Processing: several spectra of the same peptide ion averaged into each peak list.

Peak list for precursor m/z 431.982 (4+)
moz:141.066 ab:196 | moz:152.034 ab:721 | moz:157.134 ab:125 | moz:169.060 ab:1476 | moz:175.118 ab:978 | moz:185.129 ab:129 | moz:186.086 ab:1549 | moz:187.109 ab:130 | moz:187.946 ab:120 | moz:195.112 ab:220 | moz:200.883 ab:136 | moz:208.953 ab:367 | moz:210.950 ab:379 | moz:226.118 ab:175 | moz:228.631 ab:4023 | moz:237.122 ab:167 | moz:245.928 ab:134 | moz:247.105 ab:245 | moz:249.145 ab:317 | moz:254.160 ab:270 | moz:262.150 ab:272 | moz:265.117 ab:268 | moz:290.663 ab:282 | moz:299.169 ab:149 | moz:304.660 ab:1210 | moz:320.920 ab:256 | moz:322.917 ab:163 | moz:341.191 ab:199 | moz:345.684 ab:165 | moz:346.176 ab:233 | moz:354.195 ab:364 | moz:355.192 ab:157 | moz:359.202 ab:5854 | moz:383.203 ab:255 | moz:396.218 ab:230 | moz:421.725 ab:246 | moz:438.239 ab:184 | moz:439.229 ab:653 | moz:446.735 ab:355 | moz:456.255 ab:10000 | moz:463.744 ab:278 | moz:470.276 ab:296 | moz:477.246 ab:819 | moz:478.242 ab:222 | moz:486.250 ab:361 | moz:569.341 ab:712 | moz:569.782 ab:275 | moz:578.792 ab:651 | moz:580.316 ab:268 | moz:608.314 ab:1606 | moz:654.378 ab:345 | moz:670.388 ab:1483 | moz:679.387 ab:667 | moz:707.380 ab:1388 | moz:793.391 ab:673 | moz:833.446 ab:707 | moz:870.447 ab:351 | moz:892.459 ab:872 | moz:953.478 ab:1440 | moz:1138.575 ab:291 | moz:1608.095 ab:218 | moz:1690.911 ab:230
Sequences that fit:
1) GQPREPQVYTLPPSR	99%
Chemical formula: C76H121N23O23; Calculated mass: 1723.9006 Da; Matched intensity: 73%; Cleavages seen: 9 of 14; Stretches of unproven order: G1-Q2, P3-Q7
Interpreted peaks: 169.060 [b2-NH3]; 175.118 [y1]; 186.086 [b2]; 195.112 [internal PP]; 226.118 [internal QP]; 228.631 [y4^2]; 237.122 [internal YT-CO]; 247.105 [internal YT-H2O]; 254.160 [internal PR]; 262.150 [y2]; 265.117 [internal YT]; 341.191 [y3-H2O]; 359.202 [y3]; 383.203 [internal PRE]; 438.239 [y4-H2O]; 446.735 [b8^2]; 456.255 [y4]; 569.341 [y5]; 569.782 [b10-H2O^2]; 578.792 [b10^2]; 608.314 [internal PREPQ]; 670.388 [y6]; 707.380 [internal PREPQV]; 793.391 [b7]; 833.446 [y7]; 892.459 [b8]

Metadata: Peptide fragmentation: HCD.